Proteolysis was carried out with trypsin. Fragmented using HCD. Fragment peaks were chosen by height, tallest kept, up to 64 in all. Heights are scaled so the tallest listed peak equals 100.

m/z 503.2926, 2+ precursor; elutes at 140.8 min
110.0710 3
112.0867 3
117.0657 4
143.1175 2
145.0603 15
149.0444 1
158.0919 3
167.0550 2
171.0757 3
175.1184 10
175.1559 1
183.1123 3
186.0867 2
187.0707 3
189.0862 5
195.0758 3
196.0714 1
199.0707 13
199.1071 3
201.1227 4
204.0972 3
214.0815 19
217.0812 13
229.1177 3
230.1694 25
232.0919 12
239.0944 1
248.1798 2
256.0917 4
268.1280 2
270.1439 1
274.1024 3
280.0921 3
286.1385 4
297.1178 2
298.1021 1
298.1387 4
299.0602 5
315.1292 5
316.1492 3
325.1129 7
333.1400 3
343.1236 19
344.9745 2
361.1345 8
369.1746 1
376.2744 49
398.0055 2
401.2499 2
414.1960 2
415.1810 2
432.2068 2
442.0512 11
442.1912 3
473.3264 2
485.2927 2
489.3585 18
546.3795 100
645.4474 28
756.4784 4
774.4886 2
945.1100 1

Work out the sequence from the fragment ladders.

Charge 2+ and m/z 503.2926 put the neutral mass of the precursor at 1004.571 Da.

y series (read from the C-terminus; start 19.018, water plus a proton):
y1 376.2744: +357.2566 = K(+229.16)
y2 489.3585: +113.0841 = L/I
y3 546.3795: +57.0210 = G
y4 645.4474: +99.0679 = V
y5 774.4886: +129.0412 = E
Gap between the last y ion and the whole peptide (MH+): 231.09 = an unassigned stretch

b ladder, starting at 1.007 for a proton, read from the N-terminus:
b2 145.0603: +144.0530 = possibly G + S (order not shown)
b3 232.0919: +87.0316 = S
b4 361.1345: +129.0426 = E

Putting the steps together: [144.0530]SEVGLK(tmt). This is not a full sequence. L = Leu or Ile.

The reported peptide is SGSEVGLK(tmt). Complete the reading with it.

144.0530: SG, 144.053 by calculation
The whole peptide comes to 1004.571 Da, against 1004.571 measured.

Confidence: very strong
Peaks accounted for:
a2	117.0657
b2	145.0603
internal SE-CO	189.0862
internal SE-H2O	199.0707
internal EV-CO	201.1227
a3	204.0972
b3-H2O	214.0815
internal SE	217.0812
internal EV	229.1177
intact tag	230.1694
b3	232.0919
internal GSE-H2O	256.0917
internal EVG-H2O	268.1280
internal GSE	274.1024
internal EVG	286.1385
internal SEV-H2O	298.1387
internal SEV	316.1492
a4	333.1400
b4-H2O	343.1236
b4	361.1345
y1	376.2744
b5-H2O	442.1912
y2	489.3585
y3	546.3795
y4	645.4474
y5-H2O	756.4784
y5	774.4886